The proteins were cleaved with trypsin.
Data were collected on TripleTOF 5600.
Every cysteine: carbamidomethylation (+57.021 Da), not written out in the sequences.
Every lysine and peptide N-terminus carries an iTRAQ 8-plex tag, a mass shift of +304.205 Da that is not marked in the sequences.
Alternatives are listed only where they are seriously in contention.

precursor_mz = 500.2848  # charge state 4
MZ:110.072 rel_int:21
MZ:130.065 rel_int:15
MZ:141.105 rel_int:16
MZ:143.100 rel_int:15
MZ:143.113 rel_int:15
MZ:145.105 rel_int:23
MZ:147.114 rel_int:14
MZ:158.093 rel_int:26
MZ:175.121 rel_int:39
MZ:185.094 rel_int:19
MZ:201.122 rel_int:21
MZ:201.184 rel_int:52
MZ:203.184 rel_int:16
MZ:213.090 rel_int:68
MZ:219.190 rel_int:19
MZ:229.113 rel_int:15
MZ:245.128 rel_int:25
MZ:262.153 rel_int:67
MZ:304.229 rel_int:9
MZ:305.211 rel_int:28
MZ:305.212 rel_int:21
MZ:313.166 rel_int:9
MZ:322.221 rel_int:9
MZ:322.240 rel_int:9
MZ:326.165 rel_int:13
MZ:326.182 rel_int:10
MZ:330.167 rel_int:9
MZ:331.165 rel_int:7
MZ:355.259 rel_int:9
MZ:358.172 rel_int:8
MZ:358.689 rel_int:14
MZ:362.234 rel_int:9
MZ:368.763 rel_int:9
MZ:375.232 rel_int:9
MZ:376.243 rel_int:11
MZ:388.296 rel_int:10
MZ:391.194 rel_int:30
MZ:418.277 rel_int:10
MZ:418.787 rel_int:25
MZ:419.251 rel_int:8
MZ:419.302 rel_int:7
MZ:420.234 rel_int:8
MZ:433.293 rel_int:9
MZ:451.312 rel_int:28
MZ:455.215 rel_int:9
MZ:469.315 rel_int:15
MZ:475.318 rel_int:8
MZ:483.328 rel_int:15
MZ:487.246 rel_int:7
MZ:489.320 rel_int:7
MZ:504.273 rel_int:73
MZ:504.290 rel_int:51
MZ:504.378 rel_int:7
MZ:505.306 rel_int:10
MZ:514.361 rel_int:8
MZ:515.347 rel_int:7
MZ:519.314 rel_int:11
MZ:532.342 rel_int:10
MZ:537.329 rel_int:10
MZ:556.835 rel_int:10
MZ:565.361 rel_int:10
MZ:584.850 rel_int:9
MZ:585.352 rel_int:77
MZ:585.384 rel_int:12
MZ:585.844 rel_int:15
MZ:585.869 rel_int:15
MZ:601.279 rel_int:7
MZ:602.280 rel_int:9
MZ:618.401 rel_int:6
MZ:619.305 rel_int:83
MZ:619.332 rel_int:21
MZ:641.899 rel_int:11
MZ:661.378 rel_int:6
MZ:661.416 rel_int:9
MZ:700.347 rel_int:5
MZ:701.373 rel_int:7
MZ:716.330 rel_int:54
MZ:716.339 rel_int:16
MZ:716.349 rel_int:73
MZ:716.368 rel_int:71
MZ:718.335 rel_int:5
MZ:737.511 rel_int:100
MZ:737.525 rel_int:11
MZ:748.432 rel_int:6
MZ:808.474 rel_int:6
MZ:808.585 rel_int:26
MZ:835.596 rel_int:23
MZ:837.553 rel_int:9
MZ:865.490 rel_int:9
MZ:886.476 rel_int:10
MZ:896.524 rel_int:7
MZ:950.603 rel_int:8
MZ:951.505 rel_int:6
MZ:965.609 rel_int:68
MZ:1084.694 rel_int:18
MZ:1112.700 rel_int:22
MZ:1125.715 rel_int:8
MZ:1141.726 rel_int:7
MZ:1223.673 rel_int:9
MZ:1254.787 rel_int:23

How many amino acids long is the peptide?
It has 12 residues.

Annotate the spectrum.
158.09 y1-NH3, 175.12 y1, 245.13 y2-NH3, 262.15 y2, 305.21 tag ion, 330.17 int(LES), 358.69 y6++, 391.19 y3, 418.79 b2++, 455.22 int(PDLE), 487.25 y4-NH3, 504.27 y4, 585.35 b5++, 602.28 y5-NH3, 619.31 y5, 641.90 b6++, 716.35 y6, 737.51 b1, 808.59 a2, 886.48 y8, 965.61 b3, 1084.69 a4, 1112.70 b4

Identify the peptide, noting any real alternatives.
KVEFGLPDLESR [very high, 99%]

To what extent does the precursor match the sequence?
Theoretical m/z 500.2925; mass error -15.3 ppm.

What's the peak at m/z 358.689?
The signal at m/z 358.689 is annotated y6++: the last 6 residues (PDLESR), charge 2+.

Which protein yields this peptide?
AAA+ ATPase domain-containing protein (Ahy_B06g081658, A0A444YLN0), residues 375 to 386 (shared; other genes: 3).

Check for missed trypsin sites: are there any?
The peptide has 1, after K1.